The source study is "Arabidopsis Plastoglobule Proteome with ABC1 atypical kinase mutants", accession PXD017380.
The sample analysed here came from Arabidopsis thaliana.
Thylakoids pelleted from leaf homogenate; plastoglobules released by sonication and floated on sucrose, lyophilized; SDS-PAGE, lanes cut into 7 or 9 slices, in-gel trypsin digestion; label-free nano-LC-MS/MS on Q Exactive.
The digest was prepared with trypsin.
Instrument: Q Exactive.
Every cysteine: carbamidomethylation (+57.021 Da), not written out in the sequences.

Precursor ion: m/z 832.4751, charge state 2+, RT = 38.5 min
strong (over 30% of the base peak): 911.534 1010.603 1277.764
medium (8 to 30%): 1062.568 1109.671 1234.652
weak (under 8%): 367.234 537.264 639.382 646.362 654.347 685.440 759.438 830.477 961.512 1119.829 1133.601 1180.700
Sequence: SVAEPAVVPEGLGLVAR (good, 90%)
Chemical formula: C74H126N20O23
Calculated monoisotopic mass: 1662.9305 Da
Mass error: +3.1 ppm
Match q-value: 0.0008
Order taken from the database: S1-E4, P9-E10, G11-R17
Peaks accounted for:
685.440	y7
911.534	y9
1010.603	y10
1109.671	y11
1180.700	y12
1277.764	y13
639.382	y13^2+
654.347	b7
537.264	b6-18
367.234	internal-PAVV
Likely co-fragmented peptide: EAVQTATMALSLAEAR, charge 2, m/z 831.43; its peaks: y7 759.438, y8 830.477, y9 961.512, y10 1062.568, y11 1133.601, y12 1234.652